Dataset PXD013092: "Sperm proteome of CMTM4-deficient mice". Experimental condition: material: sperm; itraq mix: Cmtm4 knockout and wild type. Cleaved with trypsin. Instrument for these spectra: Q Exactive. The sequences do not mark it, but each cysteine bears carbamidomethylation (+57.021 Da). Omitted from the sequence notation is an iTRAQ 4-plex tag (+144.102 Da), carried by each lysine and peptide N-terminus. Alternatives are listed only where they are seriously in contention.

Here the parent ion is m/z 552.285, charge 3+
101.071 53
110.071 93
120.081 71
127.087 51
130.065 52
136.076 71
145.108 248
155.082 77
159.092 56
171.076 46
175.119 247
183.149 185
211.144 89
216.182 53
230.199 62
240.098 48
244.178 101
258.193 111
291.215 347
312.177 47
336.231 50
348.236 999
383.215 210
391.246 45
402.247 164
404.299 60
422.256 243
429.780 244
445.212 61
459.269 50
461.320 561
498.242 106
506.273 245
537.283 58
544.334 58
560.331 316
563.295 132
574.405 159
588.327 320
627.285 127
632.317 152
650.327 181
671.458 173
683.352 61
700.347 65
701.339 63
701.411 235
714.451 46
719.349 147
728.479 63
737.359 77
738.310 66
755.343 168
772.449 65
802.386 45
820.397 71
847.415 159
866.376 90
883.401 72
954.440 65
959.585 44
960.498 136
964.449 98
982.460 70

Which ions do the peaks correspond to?
ion	m/z
y(1) +R	175.119
y(2) +H	312.177
y(3) +A	383.215
y(4) +D	498.242
y(5) +E	627.285
y(6) +Q	755.343
y(7) +Q	883.401
y(8) +A	954.440
b(1) +L	258.193
b(3) +SG	402.247
b(4) +W	588.327
b(5) +L	701.411
b(6) +A	772.449
y(6)-NH3	738.310
y(7)-NH3	866.376
a(1)	230.199
a(4)	560.331
imm Q	101.071
imm H	110.071
imm W	159.092
whole tag	145.108

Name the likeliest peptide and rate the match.
LSGWLAQQEDAHR (99%)

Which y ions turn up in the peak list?
y1, y2, y3, y4, y5, y6, y7 and y8.

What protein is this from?
Patatin-like phospholipase domain-containing protein 6 (Pnpla6, Q3TRM4), residues 818 to 830.